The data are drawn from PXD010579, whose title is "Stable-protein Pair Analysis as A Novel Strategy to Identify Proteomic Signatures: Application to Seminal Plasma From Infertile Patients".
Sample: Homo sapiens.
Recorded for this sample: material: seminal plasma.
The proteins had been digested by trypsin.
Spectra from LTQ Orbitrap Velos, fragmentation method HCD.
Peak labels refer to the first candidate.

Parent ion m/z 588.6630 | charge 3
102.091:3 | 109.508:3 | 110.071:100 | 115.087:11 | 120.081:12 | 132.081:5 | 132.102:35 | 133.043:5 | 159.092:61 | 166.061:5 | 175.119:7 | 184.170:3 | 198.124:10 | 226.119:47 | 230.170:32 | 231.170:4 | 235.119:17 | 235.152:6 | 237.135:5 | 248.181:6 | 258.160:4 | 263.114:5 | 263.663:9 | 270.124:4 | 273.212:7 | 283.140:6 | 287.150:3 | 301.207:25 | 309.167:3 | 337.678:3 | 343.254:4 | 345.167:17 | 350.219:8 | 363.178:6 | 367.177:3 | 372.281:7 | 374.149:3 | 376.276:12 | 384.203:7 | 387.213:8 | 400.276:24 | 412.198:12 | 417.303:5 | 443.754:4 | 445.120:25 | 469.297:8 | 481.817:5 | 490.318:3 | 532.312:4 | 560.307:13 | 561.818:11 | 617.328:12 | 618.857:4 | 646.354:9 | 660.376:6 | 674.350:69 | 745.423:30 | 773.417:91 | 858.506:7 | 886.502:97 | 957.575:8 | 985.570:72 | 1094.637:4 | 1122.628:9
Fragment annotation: 132.102 y1 +L; 231.170 y2 +V; 301.207 b1 +(+229.16)-A; 400.276 b2 +V; 560.307 b3 +C(+57.02); 617.328 b4 +G; 674.350 b5 +G; 773.417 b6 +V; 886.502 b7 +L; 985.570 b8 +V; 1122.628 b9 +H; 561.818 b9^2; 273.212 a1; 372.281 a2; 532.312 a3; 646.354 a5; 745.423 a6; 858.506 a7; 957.575 a8; 1094.637 a9; 198.124 PQ-CO internal; 226.119 PQ internal; 235.119 HP internal; 237.135 VH internal; 350.219 LVH internal; 363.178 HPQ internal; 374.149 VC(+57.02)GG internal; 412.198 PQW internal; 110.071 H immonium; 133.043 C(cam) immonium; 159.092 W immonium; 230.170 tag ion
Possible identities:
- (+229.16)-AVC(+57.02)GGVLVHPQWVL: 99%
Modifications: a TMT 6/10/11-plex tag on the N-terminus and carbamidomethylation on C3
Chemical formula: C79[13C]4H131N20[15N]O19S
Calculated mass: 1762.9755 Da
Precursor error: -4.7 ppm
Explained intensity: 80%
Taxon: Homo sapiens
Observed mass: 1762.967 Da
Peptide ends: one end was not made by the enzyme